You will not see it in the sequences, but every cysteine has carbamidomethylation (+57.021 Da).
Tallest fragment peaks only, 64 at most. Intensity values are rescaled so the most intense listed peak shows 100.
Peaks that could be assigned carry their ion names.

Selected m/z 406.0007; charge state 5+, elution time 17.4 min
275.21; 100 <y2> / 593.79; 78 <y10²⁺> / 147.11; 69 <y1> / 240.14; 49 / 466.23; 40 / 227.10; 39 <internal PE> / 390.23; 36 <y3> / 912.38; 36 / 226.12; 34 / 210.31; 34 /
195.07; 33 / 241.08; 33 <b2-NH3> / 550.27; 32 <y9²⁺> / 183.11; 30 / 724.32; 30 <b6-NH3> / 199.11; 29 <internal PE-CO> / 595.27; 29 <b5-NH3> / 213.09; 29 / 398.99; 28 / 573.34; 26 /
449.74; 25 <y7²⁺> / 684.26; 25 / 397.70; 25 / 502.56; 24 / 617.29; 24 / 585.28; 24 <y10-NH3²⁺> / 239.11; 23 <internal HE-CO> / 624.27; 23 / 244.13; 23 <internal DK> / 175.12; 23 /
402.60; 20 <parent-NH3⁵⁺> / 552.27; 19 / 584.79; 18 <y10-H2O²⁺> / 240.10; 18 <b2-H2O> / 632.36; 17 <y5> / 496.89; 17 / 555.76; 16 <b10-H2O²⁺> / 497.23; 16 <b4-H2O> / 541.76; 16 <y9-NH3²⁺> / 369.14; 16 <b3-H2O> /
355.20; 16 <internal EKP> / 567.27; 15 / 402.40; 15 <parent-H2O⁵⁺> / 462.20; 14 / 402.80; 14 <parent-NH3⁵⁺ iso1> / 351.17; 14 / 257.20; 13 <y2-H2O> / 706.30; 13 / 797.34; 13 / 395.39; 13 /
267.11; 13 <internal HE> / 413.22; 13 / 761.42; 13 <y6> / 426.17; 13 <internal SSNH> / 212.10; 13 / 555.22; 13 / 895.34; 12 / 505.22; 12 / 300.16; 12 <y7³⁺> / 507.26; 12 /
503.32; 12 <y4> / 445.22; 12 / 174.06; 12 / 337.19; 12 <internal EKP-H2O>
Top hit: QEEKPEVSSNHEEIDKK (99%)
PTMs: none; Formula: C84H136N24O34; Monoisotopic mass: 2024.9651 Da; Mass error: +1.0 ppm; Observed mass: 2024.967 Da; Order not shown by the fragments: Q1-V7, S9-N10

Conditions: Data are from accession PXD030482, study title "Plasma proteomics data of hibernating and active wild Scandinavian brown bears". Sample source (organism): Ursus arctos arctos. Sample details: material: blood plasma (EDTA); extract: 50K MWCO filter permeate. The proteins underwent trypsin digestion. Acquisition details: instrument Q Exactive HF, fragmentation HCD.